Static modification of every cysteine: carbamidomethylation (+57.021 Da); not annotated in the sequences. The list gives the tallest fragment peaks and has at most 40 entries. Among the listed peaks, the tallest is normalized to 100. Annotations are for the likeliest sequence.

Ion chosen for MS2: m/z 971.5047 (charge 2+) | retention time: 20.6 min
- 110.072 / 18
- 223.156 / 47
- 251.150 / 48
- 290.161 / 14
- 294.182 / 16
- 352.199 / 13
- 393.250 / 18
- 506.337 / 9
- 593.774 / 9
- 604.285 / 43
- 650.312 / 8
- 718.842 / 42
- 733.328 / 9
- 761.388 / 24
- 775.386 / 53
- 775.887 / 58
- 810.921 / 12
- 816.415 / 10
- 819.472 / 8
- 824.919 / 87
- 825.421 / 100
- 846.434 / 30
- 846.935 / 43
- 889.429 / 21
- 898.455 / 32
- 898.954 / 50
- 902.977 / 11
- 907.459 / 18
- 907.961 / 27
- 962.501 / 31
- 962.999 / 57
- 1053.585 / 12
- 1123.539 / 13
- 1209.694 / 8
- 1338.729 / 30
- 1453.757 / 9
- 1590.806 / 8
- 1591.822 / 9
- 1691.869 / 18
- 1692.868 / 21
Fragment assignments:
mz,ion
294.182,y2
393.250,y3
506.337,y4
819.472,y7
1053.585,y9
1209.694,y10
1338.729,y11
1453.757,y12
1590.806,y13
1691.869,y14
846.434,y14²⁺
902.977,y15²⁺
251.150,b2
352.199,b3
604.285,b5
733.328,b6
889.429,b7
1123.539,b9
718.842,b12²⁺
775.386,b13²⁺
824.919,b14²⁺
898.455,b15²⁺
223.156,a2
962.501,precursor-H2O²⁺
962.999,precursor-NH3²⁺
110.072,imm H
775.887,b13²⁺ isotope
825.421,b14²⁺ isotope
846.935,y14²⁺ isotope
898.954,b15²⁺ isotope
1591.822,y13 isotope
1692.868,y14 isotope
Proposed peptides: {"HITHDERPHGQQIVFK": "99%"}
Modifications: none | Formula: C86H132N28O24 | Calculated mass: 1940.9969 Da | Error: -1.1 ppm | Intensity explained: 89% | Source protein: BTB/POZ domain-containing adapter for CUL3-mediated RhoA degradation protein 1 (KCTD13, Q8WZ19) | Order not shown by the fragments: P8-H9, G10-Q12

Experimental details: Organism of origin: Homo sapiens. For digestion, trypsin was used. How were the ions fragmented? By HCD.